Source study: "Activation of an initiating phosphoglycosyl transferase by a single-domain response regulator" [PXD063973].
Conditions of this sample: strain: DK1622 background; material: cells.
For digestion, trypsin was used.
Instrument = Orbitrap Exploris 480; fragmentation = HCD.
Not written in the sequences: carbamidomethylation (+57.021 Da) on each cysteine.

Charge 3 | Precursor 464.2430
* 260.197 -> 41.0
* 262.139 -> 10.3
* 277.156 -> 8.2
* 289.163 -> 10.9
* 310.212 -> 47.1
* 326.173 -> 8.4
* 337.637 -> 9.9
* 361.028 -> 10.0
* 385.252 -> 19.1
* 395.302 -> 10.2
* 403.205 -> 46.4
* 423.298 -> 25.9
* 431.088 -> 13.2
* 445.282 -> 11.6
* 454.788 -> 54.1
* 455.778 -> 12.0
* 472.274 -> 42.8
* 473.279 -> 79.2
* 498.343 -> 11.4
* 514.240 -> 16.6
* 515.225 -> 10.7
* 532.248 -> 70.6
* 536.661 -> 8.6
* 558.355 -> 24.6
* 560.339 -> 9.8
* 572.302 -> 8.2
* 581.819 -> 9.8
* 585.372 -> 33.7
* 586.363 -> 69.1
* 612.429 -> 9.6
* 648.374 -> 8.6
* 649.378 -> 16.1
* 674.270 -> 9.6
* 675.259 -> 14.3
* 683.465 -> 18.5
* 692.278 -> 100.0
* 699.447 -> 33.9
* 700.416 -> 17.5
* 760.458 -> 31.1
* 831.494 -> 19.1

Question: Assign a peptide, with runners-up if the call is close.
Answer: LPVIYICENNR
How sure: firm, 99%

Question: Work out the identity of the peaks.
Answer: 277.156 -> int IY, 289.163 -> y2, 310.212 -> b3, 337.637 -> y5-H2O(2+), 395.302 -> a4, 403.205 -> y3, 423.298 -> b4, 473.279 -> int PVIY, 514.240 -> y4-H2O, 515.225 -> y4-NH3, 532.248 -> y4, 586.363 -> b5, 674.270 -> y5-H2O, 675.259 -> y5-NH3, 692.278 -> y5, 699.447 -> b6

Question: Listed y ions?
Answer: y2, y3, y4 and y5.

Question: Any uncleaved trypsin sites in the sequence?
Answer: The peptide contains none.

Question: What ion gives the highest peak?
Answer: m/z 692.278 is due to y5, that is, the last 5 residues (CENNR), charge 1+.